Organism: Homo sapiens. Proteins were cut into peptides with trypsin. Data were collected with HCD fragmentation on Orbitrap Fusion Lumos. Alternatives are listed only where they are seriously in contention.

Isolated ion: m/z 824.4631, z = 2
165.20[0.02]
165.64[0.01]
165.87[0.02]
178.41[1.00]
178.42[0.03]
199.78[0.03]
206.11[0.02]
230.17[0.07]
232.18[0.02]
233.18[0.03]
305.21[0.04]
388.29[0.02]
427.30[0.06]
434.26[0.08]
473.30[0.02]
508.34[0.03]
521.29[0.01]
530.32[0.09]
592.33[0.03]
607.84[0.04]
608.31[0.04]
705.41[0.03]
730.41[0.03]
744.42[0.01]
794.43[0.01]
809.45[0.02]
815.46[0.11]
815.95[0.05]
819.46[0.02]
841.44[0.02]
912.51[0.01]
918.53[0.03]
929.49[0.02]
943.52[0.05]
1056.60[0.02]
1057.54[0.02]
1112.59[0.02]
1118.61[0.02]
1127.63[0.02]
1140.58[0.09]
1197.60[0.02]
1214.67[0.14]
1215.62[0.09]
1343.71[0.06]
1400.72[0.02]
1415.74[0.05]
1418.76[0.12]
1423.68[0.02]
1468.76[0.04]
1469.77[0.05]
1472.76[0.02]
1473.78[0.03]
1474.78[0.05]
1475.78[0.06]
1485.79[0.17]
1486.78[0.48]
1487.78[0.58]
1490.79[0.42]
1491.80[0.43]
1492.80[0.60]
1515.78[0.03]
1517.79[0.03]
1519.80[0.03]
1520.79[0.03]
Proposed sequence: (+304.21)-ESAINVAEGK(+304.21) with a sodium ion in place of a proton (+21.982 Da); the site is not settled
Confidence: 40%
Lower-ranked matches: none found
Annotated peaks:
intact tag	305.21
b1+	434.26
y2+	508.34
b2+	521.29
b3+	592.33
y9++	607.84
b4+	705.41
y4+	730.41
p-H2O++	815.46
p-NH3++	815.95
b5+	819.46
b6+	918.53
y6+	943.52
y7+	1056.60
a8+	1112.59
y8+	1127.63
b8+	1140.58
b9+	1197.60
y9+	1214.67